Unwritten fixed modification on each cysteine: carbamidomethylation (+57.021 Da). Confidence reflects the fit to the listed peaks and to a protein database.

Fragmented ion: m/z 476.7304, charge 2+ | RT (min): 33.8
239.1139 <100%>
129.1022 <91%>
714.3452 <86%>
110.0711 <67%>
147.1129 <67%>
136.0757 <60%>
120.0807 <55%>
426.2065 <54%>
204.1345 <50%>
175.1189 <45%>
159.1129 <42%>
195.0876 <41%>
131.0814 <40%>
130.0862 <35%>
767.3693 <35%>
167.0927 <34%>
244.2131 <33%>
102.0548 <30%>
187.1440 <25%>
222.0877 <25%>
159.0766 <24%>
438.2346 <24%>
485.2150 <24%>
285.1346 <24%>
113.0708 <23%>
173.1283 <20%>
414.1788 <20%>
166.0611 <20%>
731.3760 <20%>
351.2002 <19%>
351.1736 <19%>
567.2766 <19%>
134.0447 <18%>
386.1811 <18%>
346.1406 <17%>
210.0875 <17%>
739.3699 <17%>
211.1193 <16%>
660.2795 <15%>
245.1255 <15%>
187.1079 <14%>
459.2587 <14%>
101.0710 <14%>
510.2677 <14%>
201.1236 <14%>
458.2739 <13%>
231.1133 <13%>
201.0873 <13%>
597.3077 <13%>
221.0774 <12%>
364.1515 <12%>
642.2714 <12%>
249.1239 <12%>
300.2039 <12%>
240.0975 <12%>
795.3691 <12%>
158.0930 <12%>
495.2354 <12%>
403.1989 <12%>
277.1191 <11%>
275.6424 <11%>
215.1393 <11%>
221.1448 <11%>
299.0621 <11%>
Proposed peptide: THFESFGK
Posterior probability: 0.99
Theoretical neutral mass: 951.4450 Da; Mass error: +1.3 ppm; Explained intensity: 47%; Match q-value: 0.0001; Protein's organism: Entamoeba histolytica
Ions assigned: immonium E 102.0548, immonium H 110.0711, immonium F 120.0807, y1-H2O 129.1022, y1-NH3 130.0862, y1 147.1129, y2-NH3 187.1079, y2 204.1345, a2 211.1193, b2 239.1139, internal FES-H2O 346.1406, y3 351.2002, internal FES 364.1515, b3 386.1811, internal HFE 414.1788, y7²⁺ 426.2065, y4 438.2346, y5 567.2766, y6 714.3452

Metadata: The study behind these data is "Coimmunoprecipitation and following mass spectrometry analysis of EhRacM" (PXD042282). The specimen is from Entamoeba histolytica HM-1:IMSS. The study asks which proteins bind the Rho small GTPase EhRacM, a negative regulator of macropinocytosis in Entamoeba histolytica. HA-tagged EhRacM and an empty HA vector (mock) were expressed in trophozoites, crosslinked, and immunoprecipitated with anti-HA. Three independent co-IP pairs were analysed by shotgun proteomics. enzyme=trypsin. Spectra from Orbitrap Fusion Lumos.